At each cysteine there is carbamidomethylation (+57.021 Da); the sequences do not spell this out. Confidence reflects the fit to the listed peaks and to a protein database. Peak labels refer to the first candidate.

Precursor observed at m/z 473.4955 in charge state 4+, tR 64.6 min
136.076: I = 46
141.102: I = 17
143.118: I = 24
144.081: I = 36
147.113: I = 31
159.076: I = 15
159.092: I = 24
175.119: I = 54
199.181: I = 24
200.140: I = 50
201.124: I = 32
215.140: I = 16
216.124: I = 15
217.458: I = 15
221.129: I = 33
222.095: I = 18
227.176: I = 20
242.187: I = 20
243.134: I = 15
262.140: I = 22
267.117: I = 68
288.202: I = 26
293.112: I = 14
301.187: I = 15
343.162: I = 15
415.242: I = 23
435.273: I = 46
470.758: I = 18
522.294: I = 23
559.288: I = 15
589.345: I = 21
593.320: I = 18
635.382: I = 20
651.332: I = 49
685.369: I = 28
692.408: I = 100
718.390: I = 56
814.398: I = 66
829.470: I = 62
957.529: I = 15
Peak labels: y1 +R = 175.119; y2 +L = 288.202; y3 +F = 435.273; y5 +SL = 635.382; y6 +G = 692.408; y7 +H = 829.470; y7²⁺ = 415.242; y8 +Q = 957.529; y10²⁺ +DL = 593.320; b2 +LK = 242.187; b5 +GEM = 559.288; y8-NH3²⁺ = 470.758; b3-H2O²⁺ = 141.102
Candidate: LKGEMM[+15.9949]DLQHGSLFLR, probability 90%; else LKGEM[+15.9949]MDLQHGSLFLR, probability 10%
Same sequence; the site is what is uncertain.
Mods: oxidation on M6
Theoretical neutral mass: 1889.9492 Da
Precursor error: +2.0 ppm
Explained intensity: 35%
Cleavages seen: 10 of 15
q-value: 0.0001
Protein: L-lactate dehydrogenase A chain (LDHA, P00338)
Residues: 58-73
Organism: Homo sapiens
Measured neutral mass: 1889.953 Da
Order taken from the database: L1-K2, G3-M5, D7-L8, S12-L13

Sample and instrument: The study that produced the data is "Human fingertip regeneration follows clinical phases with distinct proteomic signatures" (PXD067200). Biological source: Homo sapiens. Cleavage enzyme: trypsin. Instrument used: Q Exactive HF.